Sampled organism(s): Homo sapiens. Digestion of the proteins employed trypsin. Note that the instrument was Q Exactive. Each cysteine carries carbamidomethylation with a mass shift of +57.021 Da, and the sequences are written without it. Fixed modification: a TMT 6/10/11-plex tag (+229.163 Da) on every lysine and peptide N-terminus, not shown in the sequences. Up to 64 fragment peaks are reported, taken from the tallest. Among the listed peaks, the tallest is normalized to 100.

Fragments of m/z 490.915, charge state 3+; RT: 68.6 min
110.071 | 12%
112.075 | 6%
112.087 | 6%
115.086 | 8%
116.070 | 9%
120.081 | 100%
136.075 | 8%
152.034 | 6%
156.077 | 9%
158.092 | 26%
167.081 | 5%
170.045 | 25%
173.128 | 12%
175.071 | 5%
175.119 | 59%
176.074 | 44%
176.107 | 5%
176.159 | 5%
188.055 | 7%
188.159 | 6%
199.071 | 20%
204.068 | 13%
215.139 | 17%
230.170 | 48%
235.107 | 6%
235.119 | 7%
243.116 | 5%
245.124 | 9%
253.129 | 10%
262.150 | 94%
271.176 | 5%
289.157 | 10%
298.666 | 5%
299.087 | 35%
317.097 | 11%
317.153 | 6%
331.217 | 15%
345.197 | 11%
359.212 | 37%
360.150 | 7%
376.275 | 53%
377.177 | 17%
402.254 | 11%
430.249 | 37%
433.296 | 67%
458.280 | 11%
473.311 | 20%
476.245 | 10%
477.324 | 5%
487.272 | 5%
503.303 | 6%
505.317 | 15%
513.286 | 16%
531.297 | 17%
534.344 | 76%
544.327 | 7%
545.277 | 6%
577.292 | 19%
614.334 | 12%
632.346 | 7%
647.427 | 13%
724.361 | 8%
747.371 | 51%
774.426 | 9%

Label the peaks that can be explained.
175.12 (y1 +R) | 262.15 (y2 +S) | 377.18 (y3 +D) | 476.25 (y4 +V) | 577.29 (y5 +T) | 724.36 (y6 +F) | 359.21 (b1 +E) | 430.25 (b2 +A) | 531.30 (b3 +T) | 632.35 (b4 +T) | 747.37 (b5 +D) | 158.09 (y1-NH3) | 245.12 (y2-NH3) | 360.15 (y3-NH3) | 513.29 (b3-H2O) | 614.33 (b4-H2O) | 331.22 (a1) | 402.25 (a2) | 503.30 (a3) | 112.09 (immonium R-NH3) | 120.08 (immonium F) | 230.17 (tag ion)

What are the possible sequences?
EATTDFTVDSR
How sure: 0.99
Could also be: -

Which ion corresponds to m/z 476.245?
You are looking at y4 at m/z 476.245, which corresponds to the last 4 residues (VDSR), charge 1+.